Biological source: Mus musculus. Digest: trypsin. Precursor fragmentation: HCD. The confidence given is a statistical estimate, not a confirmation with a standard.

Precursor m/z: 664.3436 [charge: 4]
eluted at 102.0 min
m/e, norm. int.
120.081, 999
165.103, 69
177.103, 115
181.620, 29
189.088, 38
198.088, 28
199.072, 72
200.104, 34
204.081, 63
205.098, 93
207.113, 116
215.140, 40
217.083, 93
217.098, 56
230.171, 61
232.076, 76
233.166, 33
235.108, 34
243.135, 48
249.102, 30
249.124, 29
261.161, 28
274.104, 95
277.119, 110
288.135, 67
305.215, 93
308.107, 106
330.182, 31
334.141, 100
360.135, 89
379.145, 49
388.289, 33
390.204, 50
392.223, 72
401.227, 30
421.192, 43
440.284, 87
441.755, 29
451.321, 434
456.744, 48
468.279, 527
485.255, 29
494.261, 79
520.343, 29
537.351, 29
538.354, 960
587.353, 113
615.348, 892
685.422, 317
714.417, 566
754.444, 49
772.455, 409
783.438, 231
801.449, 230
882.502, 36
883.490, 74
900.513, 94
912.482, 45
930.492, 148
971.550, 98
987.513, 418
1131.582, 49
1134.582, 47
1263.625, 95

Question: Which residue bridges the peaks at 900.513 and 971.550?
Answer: Here the gap is 71.037, a match for alanine (A) with its residue mass of 71.037.

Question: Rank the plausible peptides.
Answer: [TMTpro]-YFVSEGFELFC[Carbamidomethyl]AQSFSK[TMTpro] 0.99

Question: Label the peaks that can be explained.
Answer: 120.08: Imm-F | 177.10: int GF-CO | 189.09: int SE-CO | 199.07: int SE-H2O | 200.10: int AQ | 204.08: int C[Carbamidomethyl]A-CO | 205.10: int GF | 207.11: int SF-CO | 215.14: int EL-CO | 217.08: int SE | 217.10: int SF-H2O | 232.08: int C[Carbamidomethyl]A | 233.17: int LF-CO | 235.11: int SF | 243.14: int EL | 249.12: int FE-CO | 261.16: int LF | 274.10: int SEG | 277.12: int FE | 305.22: intact tag | 308.11: int FC[Carbamidomethyl] | 334.14: int EGF | 360.14: int C[Carbamidomethyl]AQ | 379.15: int FC[Carbamidomethyl]A | 390.20: int FEL | 421.19: int LFC[Carbamidomethyl] | 440.28: a1 | 441.76: y5-H2O^2 | 451.32: y1 | 468.28: b1 | 520.34: y2-H2O | 538.35: y2 | 587.35: a2 | 615.35: b2 | 685.42: y3 | 714.42: b3 | 754.44: y4-H2O | 772.46: y4 | 783.44: b4-H2O | 801.45: b4 | 882.50: y5-H2O | 883.49: y5-NH3 | 900.51: y5 | 912.48: b5-H2O | 930.49: b5 | 971.55: y6 | 987.51: b6 | 1131.58: y7 | 1134.58: b7 | 1263.63: b8

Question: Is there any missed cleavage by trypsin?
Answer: Count: 0.

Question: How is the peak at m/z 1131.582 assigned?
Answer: The annotation at m/z 1131.582 is y7, which stands for the last 7 residues (CAQSFSK), charge 1+.

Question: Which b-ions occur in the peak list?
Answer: b1, b2, b3, b4, b5, b6, b7 and b8.

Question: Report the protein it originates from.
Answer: Aspartate aminotransferase, cytoplasmic (Got1, P05201), residues 243 to 259.